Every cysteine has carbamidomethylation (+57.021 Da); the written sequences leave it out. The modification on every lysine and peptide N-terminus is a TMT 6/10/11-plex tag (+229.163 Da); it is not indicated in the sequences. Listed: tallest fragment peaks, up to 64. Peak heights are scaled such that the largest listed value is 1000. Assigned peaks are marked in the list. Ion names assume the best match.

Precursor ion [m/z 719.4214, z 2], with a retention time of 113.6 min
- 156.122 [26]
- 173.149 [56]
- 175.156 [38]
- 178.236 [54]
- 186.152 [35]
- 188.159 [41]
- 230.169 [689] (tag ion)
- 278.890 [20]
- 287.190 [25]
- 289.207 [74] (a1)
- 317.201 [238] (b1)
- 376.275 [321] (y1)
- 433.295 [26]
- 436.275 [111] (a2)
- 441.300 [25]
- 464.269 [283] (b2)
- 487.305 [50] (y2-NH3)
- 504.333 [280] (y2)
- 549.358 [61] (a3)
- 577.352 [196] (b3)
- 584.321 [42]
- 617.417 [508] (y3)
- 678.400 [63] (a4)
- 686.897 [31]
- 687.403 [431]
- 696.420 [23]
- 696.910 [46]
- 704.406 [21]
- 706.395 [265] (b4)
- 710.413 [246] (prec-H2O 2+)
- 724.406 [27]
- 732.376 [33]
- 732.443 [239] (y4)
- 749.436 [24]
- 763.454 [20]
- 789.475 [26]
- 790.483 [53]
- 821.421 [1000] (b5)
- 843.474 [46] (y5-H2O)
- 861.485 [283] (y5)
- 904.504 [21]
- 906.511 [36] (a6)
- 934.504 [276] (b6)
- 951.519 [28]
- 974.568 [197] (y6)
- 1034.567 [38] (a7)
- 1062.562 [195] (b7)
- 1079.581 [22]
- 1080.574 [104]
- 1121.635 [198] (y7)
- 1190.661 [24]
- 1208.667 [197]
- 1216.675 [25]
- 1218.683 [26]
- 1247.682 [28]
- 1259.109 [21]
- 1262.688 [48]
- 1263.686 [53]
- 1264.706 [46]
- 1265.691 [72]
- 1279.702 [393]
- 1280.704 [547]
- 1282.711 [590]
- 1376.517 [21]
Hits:
* SFLEDIQK (99%)
Molecular formula: C60[13C]8H110N12[15N]2O19; Matched intensity: 64%; Cleavages seen: 7 of 7; Taxon: Felis catus; Neutral mass: 1436.828 Da

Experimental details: Material from Felis catus was analysed. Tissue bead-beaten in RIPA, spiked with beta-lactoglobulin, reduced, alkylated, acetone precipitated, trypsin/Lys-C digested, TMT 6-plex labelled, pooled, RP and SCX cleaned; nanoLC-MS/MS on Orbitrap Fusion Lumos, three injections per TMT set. The sample: material: kidney cortex. Digestion protease: trypsin. Acquired on Orbitrap Fusion Lumos.